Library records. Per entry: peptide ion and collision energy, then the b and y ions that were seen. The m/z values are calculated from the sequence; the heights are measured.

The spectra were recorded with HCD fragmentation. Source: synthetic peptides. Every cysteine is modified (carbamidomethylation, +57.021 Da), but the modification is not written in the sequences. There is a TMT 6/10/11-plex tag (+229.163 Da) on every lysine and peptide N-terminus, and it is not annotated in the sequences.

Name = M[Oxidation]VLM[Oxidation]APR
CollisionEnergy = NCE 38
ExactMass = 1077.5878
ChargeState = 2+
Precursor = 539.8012
175.119, 100% y1; 272.172, 50% y2; 343.209, 36% y3
377.206, 42% b1; 589.358, 28% b3; 603.328, 14% y5
702.397, 22% y6; 736.393, 17% b4; 807.431, 14% b5

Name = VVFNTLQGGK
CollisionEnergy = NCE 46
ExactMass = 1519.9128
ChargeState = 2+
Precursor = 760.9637
329.239, 100% b1; 376.276, 21% y1; 428.307, 48% b2
433.297, 10% y2; 490.319, 23% y3; 575.375, 20% b3
618.377, 11% y4; 689.418, 21% b4; 731.461, 5% y5
790.466, 7% b5; 832.509, 3% y6; 903.550, 1% b6
946.552, 1% y7; 1093.620, 2% y8

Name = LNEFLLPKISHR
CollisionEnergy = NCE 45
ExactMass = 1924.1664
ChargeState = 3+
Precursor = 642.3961
175.119, 69% y1; 312.178, 10% y2; 343.254, 30% b1
399.210, 9% y3; 457.297, 31% b2; 483.806, 14% y6++
512.294, 8% y4; 540.348, 3% y7++; 586.340, 100% b3
596.890, 2% y8++; 670.424, 2% y9++; 707.447, 7% b8++
733.408, 75% b4; 734.945, 1% y10++; 846.492, 39% b5
869.552, 5% y5; 959.576, 19% b6; 966.605, 43% y6
1079.689, 14% y7; 1192.773, 10% y8; 1339.841, 5% y9
1468.884, 1% y10

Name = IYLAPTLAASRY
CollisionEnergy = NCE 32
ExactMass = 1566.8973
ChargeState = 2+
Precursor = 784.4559
338.182, 2% y2; 343.254, 82% b1; 425.214, 3% y3
496.251, 5% y4; 506.318, 60% b2; 567.289, 6% y5
619.402, 66% b3; 680.373, 5% y6; 690.439, 90% b4
693.919, 36% b11++; 781.420, 3% y7; 878.473, 85% y8
888.539, 22% b6; 949.510, 55% y9; 1001.623, 10% b7
1062.594, 53% y10; 1072.660, 12% b8; 1143.698, 7% b9
1225.658, 100% y11; 1230.729, 3% b10

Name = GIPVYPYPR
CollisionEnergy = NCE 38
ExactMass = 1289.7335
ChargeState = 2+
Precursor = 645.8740
175.119, 15% y1; 272.172, 25% y2; 287.192, 85% b1
400.276, 100% b2; 435.235, 3% y3; 446.240, 1% y7++
497.328, 6% b3; 532.288, 27% y4; 596.397, 58% b4
695.351, 12% y5; 759.460, 62% b5; 794.420, 4% y6
856.513, 3% b6; 891.472, 94% y7; 1004.556, 5% y8
1019.576, 11% b7

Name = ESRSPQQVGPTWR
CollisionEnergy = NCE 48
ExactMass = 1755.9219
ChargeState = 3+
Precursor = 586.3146
175.119, 100% y1; 280.153, 4% y4++; 301.677, 34% b3++
345.193, 7% b4++; 359.213, 34% b1; 361.198, 18% y2
393.719, 4% b5++; 446.245, 15% b2; 457.748, 26% b6++
462.246, 8% y3; 521.778, 40% b7++; 559.299, 12% y4
571.312, 9% b8++; 599.823, 21% b9++; 602.346, 3% b3
616.320, 37% y5; 648.349, 2% b10++; 656.349, 3% y11++
689.378, 1% b4; 698.873, 1% b11++; 699.865, 4% y12++
715.389, 15% y6; 786.431, 3% b5; 791.912, 1% b12++
843.447, 9% y7; 914.489, 4% b6; 971.506, 3% y8
1042.548, 4% b7; 1068.558, 9% y9; 1155.591, 4% y10
1198.638, 2% b9

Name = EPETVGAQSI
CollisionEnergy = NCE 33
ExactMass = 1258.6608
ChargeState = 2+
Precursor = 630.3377
132.102, 22% y1; 219.134, 50% y2; 347.193, 9% y3
359.213, 43% b1; 475.251, 2% y5; 585.308, 31% b3
686.356, 100% b4; 785.424, 79% b5; 842.446, 99% b6
913.483, 78% b7; 1041.541, 29% b8; 1128.573, 3% b9

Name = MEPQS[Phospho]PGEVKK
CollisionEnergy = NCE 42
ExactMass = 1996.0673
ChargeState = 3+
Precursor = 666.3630
361.211, 49% b1; 367.270, 7% y2++; 376.276, 33% y1
416.805, 19% y3++; 481.326, 7% y4++; 490.253, 100% b2
509.837, 5% y5++; 558.363, 80% y6++; 587.306, 7% b3
715.365, 9% b4; 733.534, 8% y2; 832.602, 3% y3
1018.666, 4% y5; 1115.719, 7% y6

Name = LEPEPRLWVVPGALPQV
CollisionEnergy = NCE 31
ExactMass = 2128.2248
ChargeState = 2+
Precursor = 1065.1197
246.145, 2% y2; 343.198, 37% y3; 343.254, 3% b1
456.282, 3% y4; 472.297, 11% b2; 675.393, 1% b9++
681.393, 9% y7; 698.392, 6% b4; 724.927, 5% b10++
773.453, 1% b11++; 780.461, 1% y8; 801.964, 2% b12++
837.482, 17% b13++; 894.024, 36% b14++; 942.551, 3% b15++
1006.580, 10% b16++; 1065.609, 100% y10; 1349.778, 2% b9
1431.847, 6% y13; 1448.846, 10% b10; 1657.942, 5% y15
1673.958, 3% b13; 1787.042, 13% b14

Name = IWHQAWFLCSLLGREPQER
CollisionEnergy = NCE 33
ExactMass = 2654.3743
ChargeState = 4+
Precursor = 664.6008
175.119, 26% y1; 333.700, 21% b3++; 343.254, 18% b1
397.729, 100% b4++; 433.248, 59% b5++; 492.765, 2% y8++
526.287, 12% b6++; 529.273, 18% y4; 549.307, 4% y9++
592.823, 11% y10++; 599.822, 12% b7++; 656.364, 5% b8++
666.393, 58% b3; 672.838, 29% y11++; 729.380, 39% y12++
794.451, 9% b4; 802.914, 57% y13++; 865.488, 4% b5
895.954, 57% y14++; 931.473, 48% y15++; 995.502, 9% y16++